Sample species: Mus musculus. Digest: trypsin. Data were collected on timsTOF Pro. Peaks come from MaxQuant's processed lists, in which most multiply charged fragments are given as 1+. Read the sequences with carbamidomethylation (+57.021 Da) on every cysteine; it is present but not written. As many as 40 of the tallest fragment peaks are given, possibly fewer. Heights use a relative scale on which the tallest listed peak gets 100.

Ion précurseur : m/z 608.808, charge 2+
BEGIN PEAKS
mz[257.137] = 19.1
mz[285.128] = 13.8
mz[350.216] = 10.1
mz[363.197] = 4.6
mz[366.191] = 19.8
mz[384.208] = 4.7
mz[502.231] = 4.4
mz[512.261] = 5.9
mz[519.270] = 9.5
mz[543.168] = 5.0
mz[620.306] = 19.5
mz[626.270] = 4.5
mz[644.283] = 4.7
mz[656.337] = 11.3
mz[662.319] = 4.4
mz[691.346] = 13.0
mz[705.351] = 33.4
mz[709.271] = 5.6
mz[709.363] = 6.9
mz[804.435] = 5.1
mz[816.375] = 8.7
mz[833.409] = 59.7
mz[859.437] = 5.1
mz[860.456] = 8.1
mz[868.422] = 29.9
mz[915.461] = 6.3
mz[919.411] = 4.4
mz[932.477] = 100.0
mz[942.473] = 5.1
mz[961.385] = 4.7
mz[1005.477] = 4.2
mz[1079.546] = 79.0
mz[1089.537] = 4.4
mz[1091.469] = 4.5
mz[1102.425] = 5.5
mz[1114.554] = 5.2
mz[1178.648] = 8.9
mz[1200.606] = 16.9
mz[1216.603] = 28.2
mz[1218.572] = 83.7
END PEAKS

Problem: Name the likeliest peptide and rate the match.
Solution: HFVQWCALR (prob. 99%)

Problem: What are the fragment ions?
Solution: [(257.14, "a2"), (366.19, "b3-H2O"), (512.26, "b4"), (519.27, "y4"), (705.35, "y5"), (816.38, "y6-NH3"), (833.41, "y6"), (932.48, "y7"), (1079.55, "y8"), (1216.60, "parent")]

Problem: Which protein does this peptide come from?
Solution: Deoxynucleoside triphosphate triphosphohydrolase SAMHD1 (Samhd1, Q60710), residues 610 to 618.